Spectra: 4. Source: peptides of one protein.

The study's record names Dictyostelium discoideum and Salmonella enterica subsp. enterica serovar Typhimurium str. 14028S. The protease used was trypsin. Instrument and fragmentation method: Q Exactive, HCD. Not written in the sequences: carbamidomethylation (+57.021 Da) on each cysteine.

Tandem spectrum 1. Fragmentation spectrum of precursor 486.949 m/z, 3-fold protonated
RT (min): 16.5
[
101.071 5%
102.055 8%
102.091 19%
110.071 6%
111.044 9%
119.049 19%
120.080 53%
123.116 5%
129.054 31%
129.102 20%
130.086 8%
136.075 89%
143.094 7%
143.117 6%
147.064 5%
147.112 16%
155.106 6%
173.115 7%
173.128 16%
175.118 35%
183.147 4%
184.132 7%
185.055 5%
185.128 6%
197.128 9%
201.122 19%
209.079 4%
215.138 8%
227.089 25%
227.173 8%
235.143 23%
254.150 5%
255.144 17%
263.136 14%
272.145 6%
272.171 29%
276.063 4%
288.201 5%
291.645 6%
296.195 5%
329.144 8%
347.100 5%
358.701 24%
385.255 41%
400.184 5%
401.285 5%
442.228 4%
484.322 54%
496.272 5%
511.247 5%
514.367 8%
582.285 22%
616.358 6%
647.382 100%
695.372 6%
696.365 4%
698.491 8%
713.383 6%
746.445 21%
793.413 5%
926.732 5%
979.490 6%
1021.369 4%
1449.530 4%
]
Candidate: IAEQASLVYVLPR
Posterior probability: 99%
Not ruled out: none
Ion assignments: imm. Q at 101.071 | imm. E at 102.055 | imm. Y at 136.075 | int(SL-CO) at 173.128 | y1 at 175.118 | b2 at 185.128 | int(SL) at 201.122 | int(VY-CO) at 235.143 | y2-NH3 at 255.144 | int(VY) at 263.136 | y2 at 272.171 | int(AEQ) at 329.144 | y3 at 385.255 | int(AEQA) at 400.184 | b4 at 442.228 | y4 at 484.322 | b6-H2O at 582.285 | y5 at 647.382 | b7-H2O at 695.372 | b7 at 713.383 | y6 at 746.445

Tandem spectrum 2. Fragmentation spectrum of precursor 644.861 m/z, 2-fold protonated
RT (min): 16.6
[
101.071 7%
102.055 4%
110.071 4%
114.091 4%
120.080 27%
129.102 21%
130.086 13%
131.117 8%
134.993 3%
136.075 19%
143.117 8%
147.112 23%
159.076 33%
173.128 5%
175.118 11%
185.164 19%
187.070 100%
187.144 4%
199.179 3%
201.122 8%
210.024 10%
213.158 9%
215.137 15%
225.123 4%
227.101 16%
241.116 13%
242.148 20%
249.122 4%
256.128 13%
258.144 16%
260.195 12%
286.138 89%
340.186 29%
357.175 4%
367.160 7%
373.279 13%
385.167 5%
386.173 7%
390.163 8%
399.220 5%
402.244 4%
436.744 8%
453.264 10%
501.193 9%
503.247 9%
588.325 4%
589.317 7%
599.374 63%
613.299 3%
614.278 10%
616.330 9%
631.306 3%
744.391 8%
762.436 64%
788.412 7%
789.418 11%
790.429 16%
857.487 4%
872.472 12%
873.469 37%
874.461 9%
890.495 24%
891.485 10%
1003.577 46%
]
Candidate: DAVLQYPELIK
Posterior probability: 99%
Not ruled out: none
Ion assignments: imm. Q at 101.071 | imm. E at 102.055 | y1-H2O at 129.102 | y1-NH3 at 130.086 | imm. Y at 136.075 | y1 at 147.112 | a2 at 159.076 | int(VL-CO) at 185.164 | b2 at 187.070 | int(VL) at 213.158 | int(PE) at 227.101 | int(LQ) at 242.148 | a3 at 258.144 | y2 at 260.195 | b3 at 286.138 | int(PEL) at 340.186 | y3 at 373.279 | int(YPE) at 390.163 | b4 at 399.220 | y7-H2O²⁺ at 436.744 | int(YPEL) at 503.247 | y5 at 599.374 | y6 at 762.436 | y7-NH3 at 873.469 | y7 at 890.495 | y8 at 1003.577

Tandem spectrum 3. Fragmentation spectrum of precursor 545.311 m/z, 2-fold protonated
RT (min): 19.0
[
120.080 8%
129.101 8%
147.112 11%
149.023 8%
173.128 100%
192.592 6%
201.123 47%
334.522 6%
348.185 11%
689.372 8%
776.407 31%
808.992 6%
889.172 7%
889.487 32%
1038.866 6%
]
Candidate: SILSDLLSNK
Posterior probability: 99%
Not ruled out: none
Ion assignments: y1-H2O at 129.101 | y1 at 147.112 | a2 at 173.128 | b2 at 201.123 | y3 at 348.185 | y6 at 689.372 | y7 at 776.407 | y8 at 889.487

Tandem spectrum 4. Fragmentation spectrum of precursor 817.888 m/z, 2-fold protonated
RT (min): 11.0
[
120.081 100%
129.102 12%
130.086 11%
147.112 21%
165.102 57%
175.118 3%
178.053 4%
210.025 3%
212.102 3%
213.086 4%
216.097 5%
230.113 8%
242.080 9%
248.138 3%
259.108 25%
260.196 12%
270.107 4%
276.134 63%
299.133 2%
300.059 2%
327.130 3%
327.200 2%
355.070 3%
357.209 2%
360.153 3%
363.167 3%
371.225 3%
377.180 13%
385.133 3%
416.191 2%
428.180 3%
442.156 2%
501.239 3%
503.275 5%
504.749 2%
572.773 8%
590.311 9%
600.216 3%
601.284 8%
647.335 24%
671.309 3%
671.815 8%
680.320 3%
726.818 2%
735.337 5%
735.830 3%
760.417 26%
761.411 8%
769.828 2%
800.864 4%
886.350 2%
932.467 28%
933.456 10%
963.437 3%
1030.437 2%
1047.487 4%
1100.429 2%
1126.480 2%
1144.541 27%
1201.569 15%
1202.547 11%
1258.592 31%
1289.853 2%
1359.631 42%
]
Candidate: FQTGGPDGDLGSNEIK
Posterior probability: 99%
Not ruled out: none
Ion assignments: imm. F at 120.081 | y1-H2O at 129.102 | y1-NH3 at 130.086 | y1 at 147.112 | int(GGP) at 212.102 | int(PD) at 213.086 | int(TGG) at 216.097 | int(QT) at 230.113 | a2 at 248.138 | b2-NH3 at 259.108 | y2 at 260.196 | int(GPD) at 270.107 | b2 at 276.134 | int(GGPD) at 327.130 | b3-NH3 at 360.153 | y3-H2O at 371.225 | b3 at 377.180 | int(PDGD) at 385.133 | b4-H2O at 416.191 | y4 at 503.275 | y11²⁺ at 572.773 | y5 at 590.311 | y12²⁺ at 601.284 | y6 at 647.335 | y14-H2O²⁺ at 671.309 | y14-NH3²⁺ at 671.815 | y14²⁺ at 680.320 | y15-H2O²⁺ at 735.337 | y15-NH3²⁺ at 735.830 | y7 at 760.417 | y9 at 932.467 | y10 at 1047.487 | y11 at 1144.541 | y12 at 1201.569 | y13 at 1258.592 | y14 at 1359.631

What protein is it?
Glutamate dehydrogenase 2 (glud2, Q54VI3, Dictyostelium discoideum).

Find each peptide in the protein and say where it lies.
IAEQASLVYVLPR (344-356), DAVLQYPELIK (430-440), FQTGGPDGDLGSNEIK (714-729), SILSDLLSNK (948-957).

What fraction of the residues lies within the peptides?
Coverage = 50/1042 residues = 5%.